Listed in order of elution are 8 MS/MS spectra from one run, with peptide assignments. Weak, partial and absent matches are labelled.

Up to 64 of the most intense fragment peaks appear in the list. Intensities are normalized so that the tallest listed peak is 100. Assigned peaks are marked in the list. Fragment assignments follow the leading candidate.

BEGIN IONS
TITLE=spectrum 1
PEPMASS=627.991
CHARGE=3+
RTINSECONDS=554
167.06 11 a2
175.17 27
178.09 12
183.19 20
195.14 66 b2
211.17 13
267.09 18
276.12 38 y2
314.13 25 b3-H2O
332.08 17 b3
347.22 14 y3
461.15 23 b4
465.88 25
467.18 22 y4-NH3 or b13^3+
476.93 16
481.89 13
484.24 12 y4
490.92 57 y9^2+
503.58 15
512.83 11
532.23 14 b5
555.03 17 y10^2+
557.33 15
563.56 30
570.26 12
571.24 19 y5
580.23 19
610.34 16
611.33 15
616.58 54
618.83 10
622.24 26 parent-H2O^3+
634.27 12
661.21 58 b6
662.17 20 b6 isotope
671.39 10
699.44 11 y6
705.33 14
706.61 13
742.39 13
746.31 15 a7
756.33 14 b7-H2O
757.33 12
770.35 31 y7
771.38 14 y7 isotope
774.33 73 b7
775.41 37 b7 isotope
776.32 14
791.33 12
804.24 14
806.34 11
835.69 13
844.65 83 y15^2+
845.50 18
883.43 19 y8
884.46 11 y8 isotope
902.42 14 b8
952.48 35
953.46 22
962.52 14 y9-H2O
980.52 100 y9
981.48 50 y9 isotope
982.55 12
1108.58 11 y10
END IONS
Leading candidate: GHHEAEIKPLAQSHAT[Formyl]K
Certainty: 0.45
Close rivals: GHHEAELKPLAQSHAT[Formyl]K (0.45); another sequence or form (0.10)

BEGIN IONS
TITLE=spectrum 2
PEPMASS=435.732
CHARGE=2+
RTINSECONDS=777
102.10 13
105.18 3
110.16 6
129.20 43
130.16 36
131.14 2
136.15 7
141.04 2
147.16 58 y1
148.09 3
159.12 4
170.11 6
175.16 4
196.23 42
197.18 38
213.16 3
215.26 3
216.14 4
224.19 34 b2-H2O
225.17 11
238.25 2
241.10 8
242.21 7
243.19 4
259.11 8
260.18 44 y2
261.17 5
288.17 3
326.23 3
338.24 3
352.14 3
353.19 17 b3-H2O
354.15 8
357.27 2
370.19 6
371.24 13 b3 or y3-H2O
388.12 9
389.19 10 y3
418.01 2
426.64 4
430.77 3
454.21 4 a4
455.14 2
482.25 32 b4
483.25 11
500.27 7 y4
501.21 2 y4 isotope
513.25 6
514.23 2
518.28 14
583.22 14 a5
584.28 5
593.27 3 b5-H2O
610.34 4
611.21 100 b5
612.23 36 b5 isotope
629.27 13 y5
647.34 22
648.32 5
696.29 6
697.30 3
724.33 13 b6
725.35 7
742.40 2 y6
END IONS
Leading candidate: QLEE[Dehydrated]EIK
Certainty: 0.40
Close rivals: QLE[Dehydrated]EEIK (0.20); QLEEE[Dehydrated]IK (0.20); another sequence or form (0.20)

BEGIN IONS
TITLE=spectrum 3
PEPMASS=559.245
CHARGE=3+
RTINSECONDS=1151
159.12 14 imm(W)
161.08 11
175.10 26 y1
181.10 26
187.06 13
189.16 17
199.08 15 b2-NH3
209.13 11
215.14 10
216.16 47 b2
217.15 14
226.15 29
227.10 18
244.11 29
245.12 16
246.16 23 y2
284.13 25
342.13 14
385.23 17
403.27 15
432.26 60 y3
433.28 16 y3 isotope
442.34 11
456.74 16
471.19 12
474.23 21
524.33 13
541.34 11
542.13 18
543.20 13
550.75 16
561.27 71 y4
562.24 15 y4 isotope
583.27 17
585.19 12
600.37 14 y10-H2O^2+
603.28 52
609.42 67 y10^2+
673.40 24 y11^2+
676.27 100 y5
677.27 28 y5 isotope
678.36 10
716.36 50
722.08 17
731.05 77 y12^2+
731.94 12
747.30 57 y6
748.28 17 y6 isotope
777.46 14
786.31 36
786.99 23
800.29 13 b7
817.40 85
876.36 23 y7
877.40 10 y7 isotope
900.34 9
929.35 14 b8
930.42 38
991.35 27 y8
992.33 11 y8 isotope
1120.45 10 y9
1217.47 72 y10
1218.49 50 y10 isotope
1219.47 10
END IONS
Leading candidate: SQN[Deamidated]KPEDEADEWAR
Certainty: 0.95
Calculated mass: 1674.7122 Da | Bonds covered: 12 of 13 | Source protein: LIM domain-binding protein 3 (LDB3, O75112) | Protein's organism: Homo sapiens

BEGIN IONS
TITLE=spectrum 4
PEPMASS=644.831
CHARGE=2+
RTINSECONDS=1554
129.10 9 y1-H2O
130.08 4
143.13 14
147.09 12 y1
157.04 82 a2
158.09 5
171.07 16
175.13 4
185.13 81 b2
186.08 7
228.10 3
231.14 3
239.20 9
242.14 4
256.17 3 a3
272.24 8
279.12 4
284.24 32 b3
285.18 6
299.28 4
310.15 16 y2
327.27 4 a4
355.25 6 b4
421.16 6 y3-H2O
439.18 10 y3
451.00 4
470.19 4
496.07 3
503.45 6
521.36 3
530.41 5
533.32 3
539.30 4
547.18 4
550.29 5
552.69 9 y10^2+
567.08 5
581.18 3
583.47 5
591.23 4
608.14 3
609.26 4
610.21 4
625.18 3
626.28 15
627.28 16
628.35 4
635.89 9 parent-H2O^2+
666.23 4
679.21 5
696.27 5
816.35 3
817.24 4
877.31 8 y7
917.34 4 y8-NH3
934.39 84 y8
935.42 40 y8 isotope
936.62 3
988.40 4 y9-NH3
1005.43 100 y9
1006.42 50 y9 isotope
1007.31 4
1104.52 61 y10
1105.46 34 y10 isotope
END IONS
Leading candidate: AIVAGD[Dehydrated]QNVEYK
Certainty: 0.80
Close rivals: AIVAGDQNVE[Dehydrated]YK (0.05); another sequence or form (0.15)
Source protein: Four and a half LIM domains protein 1 (FHL1, Q13642) | Protein's organism: Homo sapiens

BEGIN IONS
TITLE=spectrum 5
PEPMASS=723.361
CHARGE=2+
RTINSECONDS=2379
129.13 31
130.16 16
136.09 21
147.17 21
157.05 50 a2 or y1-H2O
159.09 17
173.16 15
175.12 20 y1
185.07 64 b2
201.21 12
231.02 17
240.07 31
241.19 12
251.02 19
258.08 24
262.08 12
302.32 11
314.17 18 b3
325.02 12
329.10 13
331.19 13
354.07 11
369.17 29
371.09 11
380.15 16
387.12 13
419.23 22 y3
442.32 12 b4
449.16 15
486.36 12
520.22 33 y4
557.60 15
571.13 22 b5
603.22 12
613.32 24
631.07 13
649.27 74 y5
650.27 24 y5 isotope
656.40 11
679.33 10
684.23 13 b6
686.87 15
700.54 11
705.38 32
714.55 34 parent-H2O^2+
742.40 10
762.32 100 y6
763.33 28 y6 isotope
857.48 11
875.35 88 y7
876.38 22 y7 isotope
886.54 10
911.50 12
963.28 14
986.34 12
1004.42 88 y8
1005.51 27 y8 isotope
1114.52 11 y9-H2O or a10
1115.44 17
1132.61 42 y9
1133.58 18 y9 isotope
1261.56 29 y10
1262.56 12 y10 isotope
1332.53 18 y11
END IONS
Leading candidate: LAEQELIETS[Formyl]ER
Certainty: 0.85
Close rivals: LAEQELIET[Formyl]SER (0.05)
Calculated mass: 1444.7046 Da | Bonds covered: 10 of 11

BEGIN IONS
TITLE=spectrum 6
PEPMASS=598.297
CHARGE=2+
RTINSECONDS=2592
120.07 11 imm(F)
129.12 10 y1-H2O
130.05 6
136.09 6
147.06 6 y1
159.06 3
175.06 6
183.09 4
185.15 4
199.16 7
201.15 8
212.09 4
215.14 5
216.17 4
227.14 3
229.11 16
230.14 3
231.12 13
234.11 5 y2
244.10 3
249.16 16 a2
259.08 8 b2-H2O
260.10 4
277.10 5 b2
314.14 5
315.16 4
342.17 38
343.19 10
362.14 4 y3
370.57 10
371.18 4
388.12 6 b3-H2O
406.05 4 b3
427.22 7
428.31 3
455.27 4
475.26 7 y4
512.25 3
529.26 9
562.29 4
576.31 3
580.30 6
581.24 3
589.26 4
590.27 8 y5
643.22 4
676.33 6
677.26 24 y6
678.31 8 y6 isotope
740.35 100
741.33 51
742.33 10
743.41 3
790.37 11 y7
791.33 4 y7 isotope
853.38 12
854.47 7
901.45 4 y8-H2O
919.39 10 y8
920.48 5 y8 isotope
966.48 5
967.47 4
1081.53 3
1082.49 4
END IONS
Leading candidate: EFEISN[Deamidated]LQSK
Certainty: 0.95
Calculated mass: 1194.5768 Da | Bonds covered: 8 of 9 | Source protein: Myosin-2 (MYH2, Q9UKX2) | Protein's organism: Homo sapiens

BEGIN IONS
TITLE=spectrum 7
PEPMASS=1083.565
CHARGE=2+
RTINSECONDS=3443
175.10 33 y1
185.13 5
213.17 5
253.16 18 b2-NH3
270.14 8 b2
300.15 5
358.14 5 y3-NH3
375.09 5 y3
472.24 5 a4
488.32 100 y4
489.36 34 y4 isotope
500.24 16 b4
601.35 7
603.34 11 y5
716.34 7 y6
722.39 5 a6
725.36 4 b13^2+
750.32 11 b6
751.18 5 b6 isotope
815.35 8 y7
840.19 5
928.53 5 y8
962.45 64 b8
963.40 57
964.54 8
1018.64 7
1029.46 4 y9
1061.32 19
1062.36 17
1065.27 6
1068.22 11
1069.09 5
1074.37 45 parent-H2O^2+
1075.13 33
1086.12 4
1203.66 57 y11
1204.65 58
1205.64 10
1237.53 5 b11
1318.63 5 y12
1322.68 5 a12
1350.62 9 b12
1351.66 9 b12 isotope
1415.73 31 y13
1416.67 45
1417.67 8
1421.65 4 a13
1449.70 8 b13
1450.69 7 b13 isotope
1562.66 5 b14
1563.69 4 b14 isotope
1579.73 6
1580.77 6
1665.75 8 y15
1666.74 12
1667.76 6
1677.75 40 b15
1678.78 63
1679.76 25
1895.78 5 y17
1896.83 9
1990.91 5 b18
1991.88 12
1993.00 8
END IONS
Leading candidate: IRTESYPDSSTLVIDIAER picked at isotope +1
Certainty: 0.99
Calculated mass: 2164.1012 Da | Bonds covered: 13 of 18 | Source protein: Myosin-binding protein C, slow-type (MYBPC1, Q00872) | Protein's organism: Homo sapiens

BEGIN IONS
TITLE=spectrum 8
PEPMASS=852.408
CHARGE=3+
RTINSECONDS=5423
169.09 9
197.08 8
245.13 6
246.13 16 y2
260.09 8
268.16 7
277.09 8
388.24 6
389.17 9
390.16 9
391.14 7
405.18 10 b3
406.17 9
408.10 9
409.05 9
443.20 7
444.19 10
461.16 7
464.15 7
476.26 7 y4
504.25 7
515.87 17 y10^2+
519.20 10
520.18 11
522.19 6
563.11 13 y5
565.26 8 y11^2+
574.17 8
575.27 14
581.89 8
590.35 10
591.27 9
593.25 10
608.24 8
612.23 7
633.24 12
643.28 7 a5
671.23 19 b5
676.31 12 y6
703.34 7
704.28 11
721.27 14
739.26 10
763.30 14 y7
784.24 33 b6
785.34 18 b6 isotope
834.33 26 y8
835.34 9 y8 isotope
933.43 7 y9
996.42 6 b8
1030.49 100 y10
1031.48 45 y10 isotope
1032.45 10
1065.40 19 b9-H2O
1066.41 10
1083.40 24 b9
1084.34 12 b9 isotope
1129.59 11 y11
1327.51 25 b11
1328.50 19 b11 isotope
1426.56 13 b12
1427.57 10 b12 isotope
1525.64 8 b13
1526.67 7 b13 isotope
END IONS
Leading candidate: [Formyl]-FNDEHIPDSPFVVPVASLSDDAR
Certainty: 0.50
Close rivals: another sequence or form (0.50)

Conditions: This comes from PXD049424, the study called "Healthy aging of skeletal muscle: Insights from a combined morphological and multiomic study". Source species: Homo sapiens. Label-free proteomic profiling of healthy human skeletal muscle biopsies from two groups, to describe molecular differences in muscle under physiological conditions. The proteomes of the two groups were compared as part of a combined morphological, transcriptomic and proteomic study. Experimental condition: material: skeletal muscle biopsy; clinical group: healthy (no neuromuscular disorder); extract: whole tissue protein lysate, tryptic digest. Protein cleavage by trypsin. MS/MS on Orbitrap Fusion Lumos, fragmentation by HCD. Fragments were measured at unit resolution, so match them within 0.5 m/z.